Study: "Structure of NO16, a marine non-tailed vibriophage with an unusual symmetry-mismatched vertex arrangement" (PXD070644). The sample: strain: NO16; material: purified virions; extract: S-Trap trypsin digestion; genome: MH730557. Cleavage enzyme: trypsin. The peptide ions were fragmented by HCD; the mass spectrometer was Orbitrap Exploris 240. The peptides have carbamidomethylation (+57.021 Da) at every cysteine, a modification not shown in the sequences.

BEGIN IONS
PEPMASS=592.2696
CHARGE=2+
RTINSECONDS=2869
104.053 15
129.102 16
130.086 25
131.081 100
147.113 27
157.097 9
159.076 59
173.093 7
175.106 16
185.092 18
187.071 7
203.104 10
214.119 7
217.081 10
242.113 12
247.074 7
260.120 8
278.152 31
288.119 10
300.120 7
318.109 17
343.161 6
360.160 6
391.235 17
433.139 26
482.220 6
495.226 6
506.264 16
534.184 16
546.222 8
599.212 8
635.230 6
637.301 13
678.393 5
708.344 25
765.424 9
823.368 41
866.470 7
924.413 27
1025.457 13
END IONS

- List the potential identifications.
  * SATTDAMDIMK: 0.99

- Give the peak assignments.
  131.08 -> a2+; 159.08 -> b2+; 823.37 -> y7+; 278.15 -> y2+; 147.11 -> y1+; 924.41 -> y8+; 433.14 -> DAMD internal; 130.09 -> y1-NH3+; 708.34 -> y6+; 185.09 -> TT-H2O internal; 318.11 -> DAM internal; 391.24 -> y3+; 506.26 -> y4+; 175.11 -> TT-CO internal; 129.10 -> y1-H2O+; 104.05 -> immonium M; 637.30 -> y5+; 1025.46 -> y9+; 242.11 -> b3-H2O+; 217.08 -> TD internal; 203.10 -> TT internal; 288.12 -> TDA internal; 260.12 -> b3+; 173.09 -> AT internal; 247.07 -> MD internal; 187.07 -> DA internal; 360.16 -> MDI internal; 343.16 -> b4-H2O+